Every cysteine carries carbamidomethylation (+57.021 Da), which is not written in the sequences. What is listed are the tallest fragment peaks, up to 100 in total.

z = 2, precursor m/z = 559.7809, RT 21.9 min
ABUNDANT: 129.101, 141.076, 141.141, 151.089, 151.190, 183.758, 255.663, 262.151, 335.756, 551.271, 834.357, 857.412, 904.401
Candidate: KREEGQESR - high
PTMs: none; Chemical formula: C43H75N17O18; Mass error: -0.3 ppm; Backbone bonds with an ion: 2 of 8; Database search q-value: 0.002; Protein: RNA-binding protein 6 (RBM6, P78332); Species: Homo sapiens; Precursor neutral mass: 1117.547 Da
Fragment annotation: y2 at 262.151; prec-17^2 at 551.271; y7 at 834.357; b7 at 857.412

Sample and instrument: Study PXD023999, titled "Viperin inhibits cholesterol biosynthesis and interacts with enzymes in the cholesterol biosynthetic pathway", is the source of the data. Sample: Homo sapiens. Experimental condition: strain: HEK293T; material: cells; genotype: 3x-FLAG empty vector; treatment: anti-FLAG pull-down; extract: anti-FLAG immunoprecipitation. The digestion used trypsin. Note that the data were acquired on Orbitrap Fusion with HCD fragmentation.